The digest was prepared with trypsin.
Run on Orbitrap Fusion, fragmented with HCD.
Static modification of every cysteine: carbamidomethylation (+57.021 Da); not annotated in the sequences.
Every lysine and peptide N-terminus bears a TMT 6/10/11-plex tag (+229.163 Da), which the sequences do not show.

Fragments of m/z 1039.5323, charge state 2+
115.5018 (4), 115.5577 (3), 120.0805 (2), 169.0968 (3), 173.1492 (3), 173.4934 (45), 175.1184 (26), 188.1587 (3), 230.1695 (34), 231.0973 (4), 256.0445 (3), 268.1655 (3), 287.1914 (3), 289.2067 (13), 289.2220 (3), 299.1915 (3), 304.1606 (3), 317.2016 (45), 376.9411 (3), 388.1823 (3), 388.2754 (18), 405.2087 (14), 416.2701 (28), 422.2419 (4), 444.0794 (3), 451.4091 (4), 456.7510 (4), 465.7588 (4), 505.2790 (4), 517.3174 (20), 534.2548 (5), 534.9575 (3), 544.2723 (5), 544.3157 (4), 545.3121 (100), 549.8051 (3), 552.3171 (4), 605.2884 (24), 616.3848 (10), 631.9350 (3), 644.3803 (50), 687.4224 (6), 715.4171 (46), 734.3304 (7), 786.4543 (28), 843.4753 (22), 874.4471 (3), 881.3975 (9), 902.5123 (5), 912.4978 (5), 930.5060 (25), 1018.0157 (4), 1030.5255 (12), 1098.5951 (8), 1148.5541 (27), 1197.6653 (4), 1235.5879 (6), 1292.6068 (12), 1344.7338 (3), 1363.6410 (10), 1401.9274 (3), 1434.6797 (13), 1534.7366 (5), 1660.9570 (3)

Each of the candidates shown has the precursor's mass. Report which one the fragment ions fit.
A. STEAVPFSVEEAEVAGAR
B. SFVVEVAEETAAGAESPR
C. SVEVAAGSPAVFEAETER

C - SVEVAAGSPAVFEAETER. Looking at matched b and y ions, we get 3 for A, 2 for B and 23 for C.

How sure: confident
Ions assigned: 175.1184 y1 | 304.1606 y2 | 405.2087 y3 | 534.2548 y4 | 605.2884 y5 | 734.3304 y6 | 881.3975 y7 | 1148.5541 y10 | 1235.5879 y11 | 1292.6068 y12 | 1363.6410 y13 | 1434.6797 y14 | 317.2016 b1 | 416.2701 b2 | 545.3121 b3 | 644.3803 b4 | 715.4171 b5 | 786.4543 b6 | 843.4753 b7 | 930.5060 b8 | 1098.5951 b10 | 1197.6653 b11 | 1344.7338 b12 | 388.1823 y3-NH3 | 912.4978 b8-H2O | 289.2067 a1 | 388.2754 a2 | 517.3174 a3 | 616.3848 a4 | 687.4224 a5 | 902.5123 a8 | 1030.5255 parent-H2O++ | 169.0968 internal PA | 231.0973 internal ET | 268.1655 internal PAV | 544.2723 internal PAVFE | 120.0805 Imm-F | 230.1695 whole tag